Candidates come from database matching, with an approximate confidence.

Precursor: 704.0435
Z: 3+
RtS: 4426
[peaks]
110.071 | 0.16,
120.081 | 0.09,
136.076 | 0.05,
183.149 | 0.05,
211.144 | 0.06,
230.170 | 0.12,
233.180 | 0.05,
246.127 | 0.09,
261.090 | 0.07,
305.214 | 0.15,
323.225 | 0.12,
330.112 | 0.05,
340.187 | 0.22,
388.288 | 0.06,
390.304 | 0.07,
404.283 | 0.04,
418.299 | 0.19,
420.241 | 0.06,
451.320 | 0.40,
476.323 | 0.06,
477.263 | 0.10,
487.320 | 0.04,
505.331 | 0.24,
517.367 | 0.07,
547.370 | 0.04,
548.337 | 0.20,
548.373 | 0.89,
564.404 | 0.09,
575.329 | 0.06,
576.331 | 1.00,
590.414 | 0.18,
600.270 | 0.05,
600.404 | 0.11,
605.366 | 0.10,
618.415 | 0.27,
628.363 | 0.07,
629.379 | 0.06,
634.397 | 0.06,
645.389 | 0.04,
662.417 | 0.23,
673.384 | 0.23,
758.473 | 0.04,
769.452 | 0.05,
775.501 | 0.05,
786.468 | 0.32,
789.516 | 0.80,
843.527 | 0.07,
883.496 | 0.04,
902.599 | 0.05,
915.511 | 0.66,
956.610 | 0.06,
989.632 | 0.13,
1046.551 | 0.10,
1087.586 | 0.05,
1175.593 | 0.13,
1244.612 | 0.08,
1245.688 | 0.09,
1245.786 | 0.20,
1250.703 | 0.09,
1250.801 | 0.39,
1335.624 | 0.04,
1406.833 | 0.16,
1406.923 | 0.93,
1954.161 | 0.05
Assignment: [TMTpro]-DGVPLEMEC[Carbamidomethyl]INPK[TMTpro]
Est. probability: 99%
PTMs: a TMTpro tag on the N-terminus, carbamidomethylation on C9 and a TMTpro tag on K13; Precursor mass error: -0.4 ppm; Intensity explained: 47%; Order not shown by the fragments: none
Annotated peaks:
y1	451.320
y2	548.373
y3	662.417
y4	775.501
b1	420.241
b2	477.263
b3	576.331
b4	673.384
b5	786.468
b6	915.511
b7	1046.551
b8	1175.593
b9	1335.624
y3-NH3	645.389
y4-NH3	758.473
a3	548.337
int PL-CO	183.149
int PL	211.144
int EM	261.090
int PLE	340.187
int PLEME	600.270
tag ion	305.214

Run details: Source organism: Rattus norvegicus. The sample: material: hippocampus; time: young adult (8 weeks old at start); tmt mix: ethanol gavage and water gavage rats; fraction: 20. Digestion of the proteins employed trypsin. What were the spectra measured on? Q Exactive HF.